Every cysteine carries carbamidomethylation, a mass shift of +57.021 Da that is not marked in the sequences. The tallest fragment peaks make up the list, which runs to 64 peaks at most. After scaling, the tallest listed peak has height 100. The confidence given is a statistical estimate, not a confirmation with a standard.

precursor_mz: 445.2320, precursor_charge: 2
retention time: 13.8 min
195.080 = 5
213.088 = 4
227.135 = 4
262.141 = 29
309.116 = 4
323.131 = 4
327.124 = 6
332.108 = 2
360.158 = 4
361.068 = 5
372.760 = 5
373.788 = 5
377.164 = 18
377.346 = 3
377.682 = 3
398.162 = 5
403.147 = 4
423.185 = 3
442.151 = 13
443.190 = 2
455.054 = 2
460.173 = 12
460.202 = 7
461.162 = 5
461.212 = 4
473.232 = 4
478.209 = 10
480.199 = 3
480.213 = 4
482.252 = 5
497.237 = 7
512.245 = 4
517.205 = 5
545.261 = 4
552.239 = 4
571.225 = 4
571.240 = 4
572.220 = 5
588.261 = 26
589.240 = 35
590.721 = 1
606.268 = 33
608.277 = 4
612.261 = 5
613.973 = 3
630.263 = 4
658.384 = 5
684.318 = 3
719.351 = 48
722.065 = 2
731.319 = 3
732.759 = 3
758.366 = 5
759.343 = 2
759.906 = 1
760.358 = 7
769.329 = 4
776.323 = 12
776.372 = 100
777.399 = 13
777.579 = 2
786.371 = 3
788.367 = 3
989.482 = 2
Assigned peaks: {"776.372": "y7", "719.351": "y6", "589.240": "y5-17", "606.268": "y5", "262.141": "y2", "588.261": "y5-18", "377.164": "y3", "478.209": "y4", "460.202": "y4-18", "758.366": "y7-18", "332.108": "int(TDD)", "759.343": "y7-17"}
Possible peptides:
- LGIQTDDK - 0.99
Mods: none
Monoisotopic mass: 888.4553 Da
Matched intensity: 57%
Backbone bonds with an ion: 6 of 7
Species: Bos taurus
Precursor neutral mass: 888.449 Da

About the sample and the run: Sample from Bos taurus. Proteolytic enzyme: trypsin. The peptides were measured on timsTOF Pro.